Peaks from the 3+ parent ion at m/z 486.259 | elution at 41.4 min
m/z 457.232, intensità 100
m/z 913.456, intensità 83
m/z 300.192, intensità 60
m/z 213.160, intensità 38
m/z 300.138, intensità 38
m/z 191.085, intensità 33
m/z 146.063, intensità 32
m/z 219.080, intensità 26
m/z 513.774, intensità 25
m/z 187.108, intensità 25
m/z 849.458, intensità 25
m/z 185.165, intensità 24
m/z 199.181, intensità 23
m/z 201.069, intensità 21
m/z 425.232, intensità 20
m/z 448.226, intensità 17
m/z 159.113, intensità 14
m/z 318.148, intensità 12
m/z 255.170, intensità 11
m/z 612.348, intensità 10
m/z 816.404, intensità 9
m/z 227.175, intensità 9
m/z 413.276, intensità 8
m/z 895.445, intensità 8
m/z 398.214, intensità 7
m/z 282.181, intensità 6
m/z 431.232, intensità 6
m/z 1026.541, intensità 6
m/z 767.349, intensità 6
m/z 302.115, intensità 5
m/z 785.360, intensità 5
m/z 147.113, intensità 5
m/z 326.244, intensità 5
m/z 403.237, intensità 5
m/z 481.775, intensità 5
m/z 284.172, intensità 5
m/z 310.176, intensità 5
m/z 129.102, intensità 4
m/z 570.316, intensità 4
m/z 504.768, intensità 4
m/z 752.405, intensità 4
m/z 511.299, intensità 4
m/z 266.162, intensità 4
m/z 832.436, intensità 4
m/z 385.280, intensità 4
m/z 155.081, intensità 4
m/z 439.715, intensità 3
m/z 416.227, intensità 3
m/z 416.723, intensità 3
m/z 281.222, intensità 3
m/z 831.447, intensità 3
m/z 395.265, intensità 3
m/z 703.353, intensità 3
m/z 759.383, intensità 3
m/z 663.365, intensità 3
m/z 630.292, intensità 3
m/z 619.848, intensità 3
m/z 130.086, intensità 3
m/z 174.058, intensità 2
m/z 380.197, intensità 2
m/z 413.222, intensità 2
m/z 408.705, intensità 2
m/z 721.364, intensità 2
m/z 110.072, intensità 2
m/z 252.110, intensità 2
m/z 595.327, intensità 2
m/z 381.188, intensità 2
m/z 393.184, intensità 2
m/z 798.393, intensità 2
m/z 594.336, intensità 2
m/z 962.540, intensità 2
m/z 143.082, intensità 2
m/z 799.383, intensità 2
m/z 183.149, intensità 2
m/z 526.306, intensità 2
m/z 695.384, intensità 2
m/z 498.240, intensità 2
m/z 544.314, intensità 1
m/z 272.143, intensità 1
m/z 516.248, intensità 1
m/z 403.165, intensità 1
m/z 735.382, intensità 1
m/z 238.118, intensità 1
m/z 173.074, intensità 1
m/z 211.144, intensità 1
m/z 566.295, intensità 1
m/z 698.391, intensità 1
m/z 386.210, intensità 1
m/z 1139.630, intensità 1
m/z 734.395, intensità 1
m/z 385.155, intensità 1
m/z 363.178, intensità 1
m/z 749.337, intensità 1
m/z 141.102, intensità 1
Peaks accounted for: 147.113 [y(1) +K] | 284.172 [y(2) +H] | 398.214 [y(3) +N] | 511.299 [y(4) +L] | 612.348 [y(5) +T] | 759.383 [y(6) +M(+15.99)] | 380.197 [y(6)(2+)] | 816.404 [y(7) +G] | 408.705 [y(7)(2+)] | 913.456 [y(8) +P] | 457.232 [y(8)(2+)] | 1026.541 [y(9) +I] | 513.774 [y(9)(2+)] | 1139.630 [y(10) +I] | 570.316 [y(10)(2+)] | 619.848 [y(11)(2+) +V] | 663.365 [y(12)(2+) +S] | 219.080 [b(2) +MS] | 318.148 [b(3) +V] | 431.232 [b(4) +I] | 544.314 [b(5) +I] | 698.391 [b(7) +PG] | 129.102 [y(1)-H2O] | 130.086 [y(1)-NH3] | 266.162 [y(2)-H2O] | 381.188 [y(3)-NH3] | 594.336 [y(5)-H2O] | 695.384 [y(6)-CH4SO] | 752.405 [y(7)-CH4SO] | 798.393 [y(7)-H2O] | 799.383 [y(7)-NH3] | 849.458 [y(8)-CH4SO] | 895.445 [y(8)-H2O] | 425.232 [y(8)-CH4SO(2+)] | 448.226 [y(8)-H2O(2+)] | 962.540 [y(9)-CH4SO] | 481.775 [y(9)-CH4SO(2+)] | 504.768 [y(9)-H2O(2+)] | 201.069 [b(2)-H2O] | 300.138 [b(3)-H2O] | 413.222 [b(4)-H2O] | 526.306 [b(5)-H2O] | 191.085 [a(2)] | 403.237 [a(4)] | 155.081 [internal PG] | 159.113 [internal SV-CO] | 183.149 [internal IP-CO] | 185.165 [internal VI-CO] | 187.108 [internal SV] | 199.181 [internal II-CO] | 211.144 [internal IP] | 213.160 [internal VI] | 227.175 [internal II] | 252.110 [internal NH] | 282.181 [internal SVI-H2O] | 300.192 [internal SVI] | 302.115 [internal PGM(+15.99)] | 326.244 [internal VII] | 403.165 [internal PGM(+15.99)T] | 413.276 [internal SVII] | 516.248 [internal PGM(+15.99)TL] | 630.292 [internal PGM(+15.99)TLN] | 110.072 [immonium H]
Assignment: MSVIIPGM(+15.99)TLNHK
Estimated confidence: confident, 99%
Mods: oxidation on M8; Source protein: Tubby-related protein 3 (TULP3, O75386); Protein's organism: Homo sapiens; Neutral mass: 1455.755 Da; Order taken from the database: none

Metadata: Sample: Homo sapiens. Proteins were digested with trypsin. Fragmentation = HCD.